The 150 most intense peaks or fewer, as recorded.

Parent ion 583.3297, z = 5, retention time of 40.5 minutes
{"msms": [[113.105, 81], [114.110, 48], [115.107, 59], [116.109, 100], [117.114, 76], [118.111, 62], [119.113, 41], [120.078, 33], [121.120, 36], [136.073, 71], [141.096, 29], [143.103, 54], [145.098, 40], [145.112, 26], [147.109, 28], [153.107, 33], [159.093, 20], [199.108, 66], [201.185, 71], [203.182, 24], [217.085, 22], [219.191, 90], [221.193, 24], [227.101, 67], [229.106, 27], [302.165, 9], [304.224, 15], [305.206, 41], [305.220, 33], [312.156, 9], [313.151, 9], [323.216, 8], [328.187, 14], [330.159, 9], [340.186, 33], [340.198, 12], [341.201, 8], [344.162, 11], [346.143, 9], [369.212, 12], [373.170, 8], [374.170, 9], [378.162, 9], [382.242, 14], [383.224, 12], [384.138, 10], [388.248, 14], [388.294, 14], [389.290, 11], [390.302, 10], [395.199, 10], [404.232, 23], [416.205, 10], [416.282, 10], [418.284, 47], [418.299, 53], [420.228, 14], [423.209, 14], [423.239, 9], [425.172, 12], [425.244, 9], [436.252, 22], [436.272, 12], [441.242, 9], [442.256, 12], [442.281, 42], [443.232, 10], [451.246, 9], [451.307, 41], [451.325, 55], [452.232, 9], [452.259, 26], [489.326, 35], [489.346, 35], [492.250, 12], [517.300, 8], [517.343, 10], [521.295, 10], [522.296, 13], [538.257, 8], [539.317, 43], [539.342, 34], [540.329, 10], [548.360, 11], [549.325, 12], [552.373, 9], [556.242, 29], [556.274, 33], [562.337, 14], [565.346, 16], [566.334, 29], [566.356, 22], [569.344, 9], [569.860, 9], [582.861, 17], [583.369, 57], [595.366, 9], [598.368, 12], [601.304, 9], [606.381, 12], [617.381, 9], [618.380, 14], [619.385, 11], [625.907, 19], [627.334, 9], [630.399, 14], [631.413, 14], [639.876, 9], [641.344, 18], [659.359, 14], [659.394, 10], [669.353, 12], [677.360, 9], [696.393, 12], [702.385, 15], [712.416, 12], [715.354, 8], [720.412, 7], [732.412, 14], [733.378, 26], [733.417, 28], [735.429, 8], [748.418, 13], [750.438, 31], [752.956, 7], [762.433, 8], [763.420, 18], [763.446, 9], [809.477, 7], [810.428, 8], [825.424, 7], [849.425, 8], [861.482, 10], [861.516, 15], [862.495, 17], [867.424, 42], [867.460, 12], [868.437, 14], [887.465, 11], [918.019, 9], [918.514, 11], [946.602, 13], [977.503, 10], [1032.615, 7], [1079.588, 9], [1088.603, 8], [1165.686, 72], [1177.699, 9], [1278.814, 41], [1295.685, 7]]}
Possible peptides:
- [+304.2054]-LAEDK[+304.2054]IPELTDIVGDEDK[+304.2054]: 90%
Modifications: an iTRAQ 8-plex tag on the N-terminus, an iTRAQ 8-plex tag on K5 and an iTRAQ 8-plex tag on K18 | Molecular formula: C107[13C]21H214N29[15N]3O43 | Error: -1.3 ppm | Share of listed intensity explained: 29% | Measured neutral mass: 2911.612 Da
Assignments:
113.105 → tag reporter
114.110 → tag reporter
115.107 → tag reporter
116.109 → tag reporter
117.114 → tag reporter
118.111 → tag reporter
119.113 → tag reporter
121.120 → tag reporter
390.302 → a1
418.299 → b1
451.325 → y1
489.326 → b2
549.325 → y2-NH3
566.356 → y2
618.380 → b3
619.385 → b3+i
733.417 → b4
752.956 → b8(2+)
809.477 → b9(2+)
810.428 → y4
849.425 → y5-H2O
867.424 → y5
1079.588 → y7
1165.686 → b5
1278.814 → b6
1295.685 → y9

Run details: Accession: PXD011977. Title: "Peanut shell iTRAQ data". The sample comes from Arachis hypogaea. Conditions of this sample: run type: fraction series; material: shell; extract: high-pH reversed-phase peptide fraction; itraq channels: mixed treatment conditions. The protease here was trypsin. Instrument = TripleTOF 5600.